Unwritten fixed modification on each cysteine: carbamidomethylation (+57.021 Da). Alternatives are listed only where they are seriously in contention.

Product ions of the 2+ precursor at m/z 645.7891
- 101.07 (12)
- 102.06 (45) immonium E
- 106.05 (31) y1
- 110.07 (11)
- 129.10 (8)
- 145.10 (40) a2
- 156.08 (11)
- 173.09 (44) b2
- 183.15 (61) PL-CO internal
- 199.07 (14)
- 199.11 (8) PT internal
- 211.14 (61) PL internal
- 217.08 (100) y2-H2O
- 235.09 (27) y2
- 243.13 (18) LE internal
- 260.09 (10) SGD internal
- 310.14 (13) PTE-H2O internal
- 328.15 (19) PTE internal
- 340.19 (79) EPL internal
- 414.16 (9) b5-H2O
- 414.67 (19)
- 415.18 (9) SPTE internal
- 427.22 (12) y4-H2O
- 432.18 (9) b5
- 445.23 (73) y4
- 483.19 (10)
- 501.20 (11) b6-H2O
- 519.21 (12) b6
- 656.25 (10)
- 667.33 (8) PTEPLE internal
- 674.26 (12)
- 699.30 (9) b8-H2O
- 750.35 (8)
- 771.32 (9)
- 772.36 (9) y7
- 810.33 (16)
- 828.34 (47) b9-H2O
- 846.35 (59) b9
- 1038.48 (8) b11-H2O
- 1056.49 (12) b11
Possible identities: {"TASGDSPTEPLES": "99%"}
Mods: none
Theoretical neutral mass: 1289.5623 Da
Explained intensity: 86%
Backbone bonds with an ion: 6 of 12
Measured neutral mass: 1289.564 Da
Peptide ends: one end was not made by the enzyme
Residues the ladder does not order: T1-A2, S3-D5, P7-E9, P10-L11

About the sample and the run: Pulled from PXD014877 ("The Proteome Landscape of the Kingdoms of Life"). Experimental condition: organism: Gallus gallus; fraction: high-pH fraction 7. The enzyme used for digestion was trypsin. Instrument and fragmentation method: Q Exactive, HCD.